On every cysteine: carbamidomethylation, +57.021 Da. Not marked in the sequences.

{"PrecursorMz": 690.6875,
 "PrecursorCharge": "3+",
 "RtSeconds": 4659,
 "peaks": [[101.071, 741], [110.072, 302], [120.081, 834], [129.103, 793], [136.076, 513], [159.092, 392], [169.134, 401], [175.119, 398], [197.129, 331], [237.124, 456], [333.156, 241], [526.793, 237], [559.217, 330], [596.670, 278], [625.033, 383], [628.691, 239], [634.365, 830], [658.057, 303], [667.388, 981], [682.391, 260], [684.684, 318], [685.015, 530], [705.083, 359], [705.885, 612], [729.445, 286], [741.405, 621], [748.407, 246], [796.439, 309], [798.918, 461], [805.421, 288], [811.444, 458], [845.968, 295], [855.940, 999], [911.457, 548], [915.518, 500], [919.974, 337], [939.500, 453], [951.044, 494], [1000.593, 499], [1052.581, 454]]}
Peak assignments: 175.119 y1 +R; 811.444 y7; 939.500 y8 +Q; 1052.581 y9 +L; 526.793 y9(2+); 805.421 y15(2+); 333.156 b3 +QGF; 559.217 b5-NH3; 101.071 a1; 684.684 prec-H2O(3+); 685.015 prec-NH3(3+); 110.072 imm(H); 120.081 imm(F)
Interpretation: QGFQDIGANSLQSAHDLLR
Posterior probability: 0.90
Close rivals: nothing close
Calculated mass: 2069.0290 Da | Intensity explained: 30% | Order not fixed by the main ion series: Q1-F3, D5-S10, S13-L18

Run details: Metaproteomic survey of 17 fermented foods, each analysed in triplicate, to measure how much microbial protein contributes to the food proteome. This subset holds three tempeh runs. Conditions of this sample: material: tempeh; extract: SDS lysate, S-Trap tryptic peptides. The digesting enzyme was trypsin. Acquisition details: instrument Orbitrap Exploris 480, fragmentation HCD.